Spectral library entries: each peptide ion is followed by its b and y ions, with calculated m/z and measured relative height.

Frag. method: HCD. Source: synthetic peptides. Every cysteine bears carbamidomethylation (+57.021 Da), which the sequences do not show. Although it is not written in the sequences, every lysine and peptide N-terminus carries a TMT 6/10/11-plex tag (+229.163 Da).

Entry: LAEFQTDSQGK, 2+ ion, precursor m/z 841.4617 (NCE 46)
-----
343.254 ... 1.00 (b1)
376.276 ... 0.19 (y1)
414.291 ... 0.65 (b2)
433.297 ... 0.32 (y2)
543.334 ... 0.80 (b3)
561.356 ... 0.07 (y3)
648.388 ... 0.23 (y4)
690.402 ... 0.17 (b4)
763.415 ... 0.04 (y5)
818.461 ... 0.08 (b5)
864.462 ... 0.05 (y6)
919.509 ... 0.01 (b6)
1034.536 ... 0.07 (b7)
1139.589 ... 0.01 (y8)
-----

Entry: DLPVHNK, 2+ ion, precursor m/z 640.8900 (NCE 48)
-----
345.197 ... 1.00 (b1)
376.276 ... 0.28 (y1)
458.281 ... 0.25 (b2)
490.319 ... 0.24 (y2)
555.334 ... 0.17 (b3)
627.378 ... 0.12 (y3)
654.402 ... 0.08 (b4)
726.446 ... 0.02 (y4)
791.461 ... 0.01 (b5)
823.499 ... 0.03 (y5)
-----

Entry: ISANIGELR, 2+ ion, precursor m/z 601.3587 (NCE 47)
-----
175.119 ... 0.98 (y1)
288.203 ... 0.89 (y2)
343.254 ... 0.35 (b1)
417.246 ... 0.02 (y3)
430.286 ... 0.37 (b2)
474.267 ... 0.09 (y4)
501.323 ... 0.37 (b3)
615.366 ... 1.00 (b4)
701.394 ... 0.04 (y6)
728.450 ... 0.10 (b5)
772.431 ... 0.06 (y7)
785.472 ... 0.23 (b6)
859.463 ... 0.19 (y8)
914.514 ... 0.07 (b7)
-----

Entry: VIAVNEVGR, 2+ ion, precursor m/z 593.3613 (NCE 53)
-----
175.119 ... 0.74 (y1)
232.140 ... 0.19 (y2)
329.239 ... 1.00 (b1)
331.209 ... 0.33 (y3)
442.323 ... 0.71 (b2)
460.251 ... 0.05 (y4)
513.360 ... 0.89 (b3)
574.294 ... 0.04 (y5)
612.428 ... 0.23 (b4)
673.363 ... 0.03 (y6)
726.471 ... 0.12 (b5)
744.400 ... 0.04 (y7)
855.514 ... 0.02 (b6)
857.484 ... 0.03 (y8)
-----

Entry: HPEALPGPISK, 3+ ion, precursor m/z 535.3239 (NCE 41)
-----
232.645 ... 0.01 (b2(2+))
297.166 ... 0.37 (b3(2+))
332.684 ... 0.26 (b4(2+))
337.226 ... 0.20 (y4(2+))
365.737 ... 0.02 (y5(2+))
367.229 ... 0.88 (b1)
376.276 ... 0.22 (y1)
389.226 ... 0.02 (b5(2+))
414.263 ... 0.04 (y6(2+))
463.308 ... 1.00 (y2)
576.392 ... 0.28 (y3)
593.324 ... 0.27 (b3)
664.362 ... 0.43 (b4)
673.445 ... 0.18 (y4)
730.466 ... 0.30 (y5)
777.446 ... 0.14 (b5)
827.519 ... 0.15 (y6)
931.520 ... 0.02 (b7)
-----

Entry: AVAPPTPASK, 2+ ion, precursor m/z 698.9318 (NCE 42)
-----
301.207 ... 0.82 (b1)
366.726 ... 0.01 (y5(2+))
376.276 ... 0.17 (y1)
400.276 ... 1.00 (b2)
415.253 ... 0.01 (y6(2+))
463.308 ... 0.21 (y2)
463.779 ... 0.21 (y7(2+))
471.313 ... 0.79 (b3)
534.345 ... 0.05 (y3)
568.366 ... 0.05 (b4)
631.398 ... 0.75 (y4)
732.445 ... 0.10 (y5)
766.466 ... 0.04 (b6)
829.498 ... 0.21 (y6)
926.551 ... 0.47 (y7)
997.588 ... 0.07 (y8)
1096.656 ... 0.01 (y9)
-----

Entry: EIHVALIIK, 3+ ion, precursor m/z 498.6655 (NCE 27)
-----
305.182 ... 0.53 (b3(2+))
354.716 ... 0.39 (b4(2+))
376.276 ... 0.31 (y1)
390.234 ... 1.00 (b5(2+))
446.776 ... 0.85 (b6(2+))
472.297 ... 0.05 (b2)
489.360 ... 0.71 (y2)
503.318 ... 0.26 (b7(2+))
559.860 ... 0.04 (b8(2+))
602.444 ... 0.40 (y3)
609.356 ... 0.19 (b3)
708.424 ... 0.04 (b4)
715.528 ... 0.24 (y4)
779.461 ... 0.04 (b5)
786.565 ... 0.22 (y5)
885.633 ... 0.04 (y6)
892.545 ... 0.03 (b6)
-----

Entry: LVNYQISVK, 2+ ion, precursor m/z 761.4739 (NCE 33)
-----
343.254 ... 0.84 (b1)
376.276 ... 1.00 (y1)
442.323 ... 0.63 (b2)
475.344 ... 0.28 (y2)
556.366 ... 0.41 (b3)
562.376 ... 0.67 (y3)
675.460 ... 0.41 (y4)
719.429 ... 0.29 (b4)
803.519 ... 0.29 (y5)
847.488 ... 0.47 (b5)
960.572 ... 0.33 (b6)
966.582 ... 0.22 (y6)
1047.604 ... 0.23 (b7)
1080.625 ... 0.48 (y7)
1146.672 ... 0.13 (b8)
1179.693 ... 0.38 (y8)
-----

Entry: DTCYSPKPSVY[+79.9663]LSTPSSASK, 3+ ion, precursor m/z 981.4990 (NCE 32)
-----
345.197 ... 0.21 (b1)
376.276 ... 0.21 (y1)
403.234 ... 0.06 (y6(2+))
446.245 ... 0.05 (b2)
463.308 ... 0.16 (y2)
534.345 ... 0.10 (y3)
606.275 ... 0.08 (b3)
621.377 ... 0.09 (y4)
655.844 ... 1.00 (b7(2+))
708.409 ... 0.08 (y5)
747.887 ... 0.15 (b9(2+))
769.339 ... 0.13 (b4)
797.421 ... 0.21 (b10(2+))
805.462 ... 0.88 (y6)
816.908 ... 0.04 (y13(2+))
856.371 ... 0.21 (b5)
906.509 ... 0.19 (y7)
918.936 ... 0.21 (b11(2+))
975.478 ... 0.96 (b12(2+))
993.541 ... 0.31 (y8)
995.537 ... 0.06 (y14(2+))
1018.994 ... 0.08 (b13(2+))
1044.063 ... 0.19 (y15(2+))
1069.518 ... 0.09 (b14(2+))
1087.579 ... 0.05 (y16(2+))
1106.625 ... 0.09 (y9)
1299.650 ... 0.04 (y19(2+))
1310.682 ... 0.15 (b7)
1349.655 ... 0.08 (y10)
1535.756 ... 0.04 (y12)
1632.808 ... 0.15 (y13)
-----